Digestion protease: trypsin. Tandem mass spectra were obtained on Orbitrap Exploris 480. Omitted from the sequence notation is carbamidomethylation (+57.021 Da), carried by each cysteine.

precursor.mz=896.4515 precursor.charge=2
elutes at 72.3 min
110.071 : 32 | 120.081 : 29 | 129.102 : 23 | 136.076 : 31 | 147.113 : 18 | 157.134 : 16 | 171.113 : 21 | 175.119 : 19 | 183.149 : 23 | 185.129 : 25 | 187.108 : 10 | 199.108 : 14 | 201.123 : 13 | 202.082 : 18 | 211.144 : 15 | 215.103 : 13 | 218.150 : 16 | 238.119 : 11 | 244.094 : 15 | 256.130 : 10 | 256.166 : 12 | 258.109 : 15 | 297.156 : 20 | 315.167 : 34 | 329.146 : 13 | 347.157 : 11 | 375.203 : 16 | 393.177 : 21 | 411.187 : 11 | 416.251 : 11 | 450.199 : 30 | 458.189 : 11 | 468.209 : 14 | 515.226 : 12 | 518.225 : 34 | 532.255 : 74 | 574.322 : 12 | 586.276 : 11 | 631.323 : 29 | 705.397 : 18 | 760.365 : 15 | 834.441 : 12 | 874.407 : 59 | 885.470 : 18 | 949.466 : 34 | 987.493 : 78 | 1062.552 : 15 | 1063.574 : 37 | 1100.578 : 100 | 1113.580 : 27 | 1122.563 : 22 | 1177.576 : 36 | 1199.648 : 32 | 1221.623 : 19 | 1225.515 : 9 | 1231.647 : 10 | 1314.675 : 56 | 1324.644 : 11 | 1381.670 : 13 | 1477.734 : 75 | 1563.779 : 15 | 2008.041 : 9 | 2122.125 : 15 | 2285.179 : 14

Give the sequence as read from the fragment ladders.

Neutral precursor mass: 1790.888 Da, from m/z 896.4515 at charge 2+.

y-ion series, C-terminus onward, starting at 19.018 (water plus a proton):
y1 175.119: +156.101 = R
y 532.255: +357.136 = a stretch of undetermined residues
y 631.323: +99.068 = V
y 760.365: +129.042 = E
y 874.407: +114.042 = N
y 987.493: +113.086 = L/I
y 1100.578: +113.085 = L/I
y 1199.648: +99.070 = V
y 1314.675: +115.027 = D
y 1477.734: +163.059 = Y
Subtract the last y ion from the whole peptide (MH+): 314.16 = possibly K + W

The b series is read from the N-terminus and starts from a proton (1.007):
b2 202.082: +201.075 = possibly N + S
b3 315.167: +113.085 = L/I

What the steps support is <gap 201.075>LYDVLLNEV<gap 357.136>R; they leave the rest open. L = Leu or Ile.

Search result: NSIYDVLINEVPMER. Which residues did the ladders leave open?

201.075 Da is NS, whose residues add up to 201.075.
357.136 Da is PME, whose residues add up to 357.136.
Peptide mass: 1790.887 Da (calculated).

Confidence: 99%
Annotation:
m/z 1100.578: y9
m/z 987.493: y8
m/z 1477.734: y12
m/z 532.255: y4
m/z 874.407: y7
m/z 1314.675: y11
m/z 315.167: b3
m/z 1199.648: y10
m/z 136.076: Imm-Y
m/z 631.323: y5
m/z 297.156: b3-H2O
m/z 175.119: y1
m/z 202.082: b2
m/z 760.365: y6
m/z 244.094: internal NE
m/z 201.123: internal SI
m/z 215.103: internal DV
m/z 515.226: y4-NH3
m/z 187.108: internal DV-CO